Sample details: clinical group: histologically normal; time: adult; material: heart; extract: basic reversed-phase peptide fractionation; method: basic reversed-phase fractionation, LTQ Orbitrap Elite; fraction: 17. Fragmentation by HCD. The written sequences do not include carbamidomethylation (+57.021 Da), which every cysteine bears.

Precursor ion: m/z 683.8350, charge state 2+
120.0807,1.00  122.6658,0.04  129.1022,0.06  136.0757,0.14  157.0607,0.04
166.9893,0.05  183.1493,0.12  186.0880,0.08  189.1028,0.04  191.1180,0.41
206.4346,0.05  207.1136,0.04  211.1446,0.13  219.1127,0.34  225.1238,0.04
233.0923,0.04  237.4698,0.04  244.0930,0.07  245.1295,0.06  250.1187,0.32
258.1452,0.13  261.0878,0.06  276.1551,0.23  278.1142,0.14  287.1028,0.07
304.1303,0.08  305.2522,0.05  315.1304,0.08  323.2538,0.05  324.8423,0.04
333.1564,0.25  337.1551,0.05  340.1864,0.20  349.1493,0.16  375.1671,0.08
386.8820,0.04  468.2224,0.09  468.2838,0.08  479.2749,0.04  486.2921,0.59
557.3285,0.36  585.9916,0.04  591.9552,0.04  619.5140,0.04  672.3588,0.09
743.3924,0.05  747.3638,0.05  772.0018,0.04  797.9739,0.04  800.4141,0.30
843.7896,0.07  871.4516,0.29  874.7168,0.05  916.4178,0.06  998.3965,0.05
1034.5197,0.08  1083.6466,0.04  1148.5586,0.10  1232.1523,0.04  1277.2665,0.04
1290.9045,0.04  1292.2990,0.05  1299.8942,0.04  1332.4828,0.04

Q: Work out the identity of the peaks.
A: 276.16 is y2, 486.29 is y4, 557.33 is y5, 672.36 is y6, 743.39 is y7, 800.41 is y8, 871.45 is y9, 1034.52 is y10, 1148.56 is y11, 219.11 is b2, 333.16 is b3, 129.10 is y1-18, 258.15 is y2-18, 468.28 is y4-18, 191.12 is a2, 183.15 is int(PI-28), 186.09 is int(AN), 211.14 is int(PI), 244.09 is int(GAD), 250.12 is int(NY-28), 278.11 is int(NY), 315.13 is int(AGAD), 340.19 is int(PIE), 349.15 is int(ANY), 120.08 is immonium F, 136.08 is immonium Y

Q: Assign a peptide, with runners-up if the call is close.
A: FANYAGADAPIEK, probability 99%

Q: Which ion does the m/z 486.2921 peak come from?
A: The signal at m/z 486.2921 is annotated y4: the last 4 residues (PIEK), charge 1+.